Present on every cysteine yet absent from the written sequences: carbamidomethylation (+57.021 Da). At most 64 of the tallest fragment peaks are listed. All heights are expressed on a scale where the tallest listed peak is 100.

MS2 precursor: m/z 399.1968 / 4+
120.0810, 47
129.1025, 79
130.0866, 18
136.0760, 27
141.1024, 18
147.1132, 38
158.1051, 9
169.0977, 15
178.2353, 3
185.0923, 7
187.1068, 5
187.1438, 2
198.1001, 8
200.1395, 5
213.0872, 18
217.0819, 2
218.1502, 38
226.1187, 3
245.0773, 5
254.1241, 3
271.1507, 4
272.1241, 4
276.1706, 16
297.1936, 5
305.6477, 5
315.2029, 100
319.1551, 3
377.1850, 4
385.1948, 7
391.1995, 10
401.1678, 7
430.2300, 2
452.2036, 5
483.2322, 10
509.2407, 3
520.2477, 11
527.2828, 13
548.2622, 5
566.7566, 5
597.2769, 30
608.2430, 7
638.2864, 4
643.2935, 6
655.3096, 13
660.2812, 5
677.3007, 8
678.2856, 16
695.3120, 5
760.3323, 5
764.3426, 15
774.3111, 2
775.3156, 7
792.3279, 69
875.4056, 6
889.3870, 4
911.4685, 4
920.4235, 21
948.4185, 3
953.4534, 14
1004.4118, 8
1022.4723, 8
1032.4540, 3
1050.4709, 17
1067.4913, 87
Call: FKDEYNRNPDPAK (very strong, 99%)
Formula: C70H104N20O23; Calculated monoisotopic mass: 1592.7583 Da; Matched intensity: 66%; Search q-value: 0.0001; Measured neutral mass: 1592.758 Da; Residues whose order the peaks leave open: F1-K2, E4-Y5, N6-R7
Identified fragments:
ion	m/z
immonium F	120.0810
y1-H2O	129.1025
y1-NH3	130.0866
immonium Y	136.0760
int. PA-CO	141.1024
y1	147.1132
y3 2+	158.1051
int. PA	169.0977
int. PD-CO	185.0923
y2-H2O	200.1395
int. PD	213.0872
int. DE-CO	217.0819
y2	218.1502
int. DE	245.0773
int. NR	271.1507
b2	276.1706
y3-H2O	297.1936
y3	315.2029
int. NRN	385.1948
b3	391.1995
y4	430.2300
int. RNPD	483.2322
y5	527.2828
int. YNRN	548.2622
y8	911.4685
b7	953.4534
b8-NH3	1050.4709
b8	1067.4913

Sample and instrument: Species in the dataset: Spodoptera frugiperda and Trichoplusia ni. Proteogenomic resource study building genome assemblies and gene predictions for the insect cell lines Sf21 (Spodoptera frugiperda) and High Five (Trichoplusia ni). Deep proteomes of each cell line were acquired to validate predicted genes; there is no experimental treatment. Recorded for this sample: strain: High Five; material: cells; extract: tryptic peptides, high pH reversed-phase prefractionated; method: MaxQuant Andromeda peak list, HCD FTMS. The digest was prepared with trypsin. Peaks come from MaxQuant's processed lists, in which most multiply charged fragments are given as 1+.